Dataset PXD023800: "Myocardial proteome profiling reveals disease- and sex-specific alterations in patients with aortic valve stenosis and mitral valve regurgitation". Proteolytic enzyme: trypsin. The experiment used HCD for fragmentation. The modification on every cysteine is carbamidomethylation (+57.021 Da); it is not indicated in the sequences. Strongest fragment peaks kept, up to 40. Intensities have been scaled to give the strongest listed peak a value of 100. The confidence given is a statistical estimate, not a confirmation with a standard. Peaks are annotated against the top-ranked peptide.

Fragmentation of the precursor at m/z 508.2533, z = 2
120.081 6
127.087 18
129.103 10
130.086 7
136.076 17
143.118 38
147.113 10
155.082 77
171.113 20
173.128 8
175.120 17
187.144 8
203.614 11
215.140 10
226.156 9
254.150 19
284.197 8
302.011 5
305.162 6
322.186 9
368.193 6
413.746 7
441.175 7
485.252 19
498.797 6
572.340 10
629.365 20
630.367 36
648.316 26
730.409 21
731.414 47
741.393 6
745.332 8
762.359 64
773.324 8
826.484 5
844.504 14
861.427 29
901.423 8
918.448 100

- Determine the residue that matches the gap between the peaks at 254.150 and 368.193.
  The interval measures 114.043 and matches asparagine (N), residue mass 114.043.

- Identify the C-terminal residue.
  Arginine, i.e. R.

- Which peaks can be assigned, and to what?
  {"175.120": "y1", "322.186": "y2", "485.252": "y3", "648.316": "y4", "762.359": "y5", "861.427": "y6", "918.448": "y7", "155.082": "b2", "254.150": "b3", "368.193": "b4", "305.162": "y2-NH3", "745.332": "y5-NH3", "901.423": "y7-NH3", "127.087": "a2", "226.156": "a3", "441.175": "int. NYY", "120.081": "imm(F)", "136.076": "imm(Y)"}

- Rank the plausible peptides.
    PGVNYYFR 0.99